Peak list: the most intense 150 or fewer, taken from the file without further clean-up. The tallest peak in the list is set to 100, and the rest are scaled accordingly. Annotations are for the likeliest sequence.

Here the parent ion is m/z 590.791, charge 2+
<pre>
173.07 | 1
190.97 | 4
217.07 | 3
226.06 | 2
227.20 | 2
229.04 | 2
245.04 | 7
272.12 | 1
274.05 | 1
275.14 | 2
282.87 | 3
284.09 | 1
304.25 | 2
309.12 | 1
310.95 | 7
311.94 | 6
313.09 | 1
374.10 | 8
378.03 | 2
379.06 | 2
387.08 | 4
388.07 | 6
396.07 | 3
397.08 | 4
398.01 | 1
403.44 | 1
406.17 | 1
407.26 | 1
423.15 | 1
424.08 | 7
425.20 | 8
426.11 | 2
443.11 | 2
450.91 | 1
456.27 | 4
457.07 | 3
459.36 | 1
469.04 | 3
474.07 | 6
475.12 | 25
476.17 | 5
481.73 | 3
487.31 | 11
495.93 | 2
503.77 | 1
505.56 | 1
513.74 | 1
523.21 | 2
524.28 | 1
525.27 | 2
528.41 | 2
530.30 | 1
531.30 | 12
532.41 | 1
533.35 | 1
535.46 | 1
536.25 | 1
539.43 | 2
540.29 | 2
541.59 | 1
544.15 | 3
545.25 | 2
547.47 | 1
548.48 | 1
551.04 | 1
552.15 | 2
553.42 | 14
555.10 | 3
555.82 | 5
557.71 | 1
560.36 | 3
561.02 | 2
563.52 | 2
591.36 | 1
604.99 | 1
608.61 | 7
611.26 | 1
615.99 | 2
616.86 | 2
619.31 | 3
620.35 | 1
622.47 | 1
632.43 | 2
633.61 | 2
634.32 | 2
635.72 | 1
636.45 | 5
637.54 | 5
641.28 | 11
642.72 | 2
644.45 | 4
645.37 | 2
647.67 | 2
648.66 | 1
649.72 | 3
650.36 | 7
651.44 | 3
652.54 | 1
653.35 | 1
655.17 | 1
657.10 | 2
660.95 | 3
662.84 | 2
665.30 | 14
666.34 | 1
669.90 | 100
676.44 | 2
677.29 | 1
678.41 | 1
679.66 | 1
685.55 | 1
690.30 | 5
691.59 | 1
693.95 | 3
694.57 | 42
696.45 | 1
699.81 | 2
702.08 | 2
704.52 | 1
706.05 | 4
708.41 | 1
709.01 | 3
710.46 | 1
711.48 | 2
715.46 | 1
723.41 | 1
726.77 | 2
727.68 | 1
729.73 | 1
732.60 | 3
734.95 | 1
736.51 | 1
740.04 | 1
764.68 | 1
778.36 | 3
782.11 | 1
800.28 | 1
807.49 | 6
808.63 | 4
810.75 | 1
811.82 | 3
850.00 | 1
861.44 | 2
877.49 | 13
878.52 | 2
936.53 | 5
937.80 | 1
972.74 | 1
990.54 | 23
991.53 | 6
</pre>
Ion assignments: 531.30 y5, 694.57 y6 +Y, 807.49 y7 +L, 936.53 y8 +E, 245.04 b2 +DE, 374.10 b3 +E, 487.31 b4 +L, 650.36 b5 +Y, 778.36 b6 +K, 877.49 b7 +V, 990.54 b8 +I, 553.42 b9++ +D, 217.07 a2, 532.41 y5 iso1, 651.44 b5 iso1, 808.63 y7 iso1, 878.52 b7 iso1, 991.53 b8 iso1
Match: DEELYKVIDG
Reliability: 99%
Modifications: none
Molecular formula: C52H81N11O20
Theoretical neutral mass: 1179.5659 Da
Share of listed intensity explained: 29%
Bond coverage: 8 of 9
Protein match: Serine--tRNA ligase, cytoplasmic (SPAC29A4.15, O14018)
Position in protein: 220-229
Taxon: Schizosaccharomyces pombe
Measured neutral mass: 1179.567 Da
Order not shown by the fragments: D1-E2

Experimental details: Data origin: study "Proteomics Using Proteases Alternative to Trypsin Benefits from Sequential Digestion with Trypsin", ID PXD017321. Organism: Schizosaccharomyces pombe OY26. Instrument and fragmentation method: LTQ Orbitrap Elite, CID. Fragments were measured at unit resolution, so match them within 0.5 m/z.